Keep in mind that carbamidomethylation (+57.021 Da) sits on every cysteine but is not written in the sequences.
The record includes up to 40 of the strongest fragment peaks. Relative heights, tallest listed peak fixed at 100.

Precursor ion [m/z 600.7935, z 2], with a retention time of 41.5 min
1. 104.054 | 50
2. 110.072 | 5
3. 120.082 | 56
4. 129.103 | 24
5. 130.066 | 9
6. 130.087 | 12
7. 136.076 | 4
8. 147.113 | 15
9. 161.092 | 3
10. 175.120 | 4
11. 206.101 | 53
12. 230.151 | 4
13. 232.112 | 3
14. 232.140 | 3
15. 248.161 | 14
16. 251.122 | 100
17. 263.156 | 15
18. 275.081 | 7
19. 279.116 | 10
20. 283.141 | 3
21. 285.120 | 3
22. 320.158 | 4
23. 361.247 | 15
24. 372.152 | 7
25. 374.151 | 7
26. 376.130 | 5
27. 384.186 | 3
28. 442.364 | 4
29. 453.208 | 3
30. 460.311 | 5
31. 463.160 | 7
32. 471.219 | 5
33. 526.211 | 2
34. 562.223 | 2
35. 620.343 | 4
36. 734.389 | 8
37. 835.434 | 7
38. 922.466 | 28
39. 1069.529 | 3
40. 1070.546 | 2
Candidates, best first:
1) MFSTNCVLTK (confidence 0.99)
PTMs: only the fixed ones; Calculated monoisotopic mass: 1199.5679 Da; Share of listed intensity explained: 73%; Cleavages seen: 9 of 9; Protein match: Pentapeptide repeat family protein (FUT82_07005, A0A0B7H1J5); Residues: 1-10; Measured neutral mass: 1199.572 Da; Stretches of unproven order: none
Labelled peaks:
imm. M: 104.054
imm. F: 120.082
y1-H2O: 129.103
y1-NH3: 130.087
y1: 147.113
y2-H2O: 230.151
y2: 248.161
a2: 251.122
NC internal: 275.081
b2: 279.116
y3: 361.247
NCV internal: 374.151
TNC internal: 376.130
y4: 460.311
STNC internal: 463.160
y5: 620.343
y6: 734.389
y7: 835.434
y8: 922.466
y9: 1069.529

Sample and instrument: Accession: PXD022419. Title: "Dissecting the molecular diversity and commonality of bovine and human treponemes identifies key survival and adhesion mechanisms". Sample conditions: material: cell pellet. Digestion of the proteins employed trypsin. Data acquired on Q Exactive.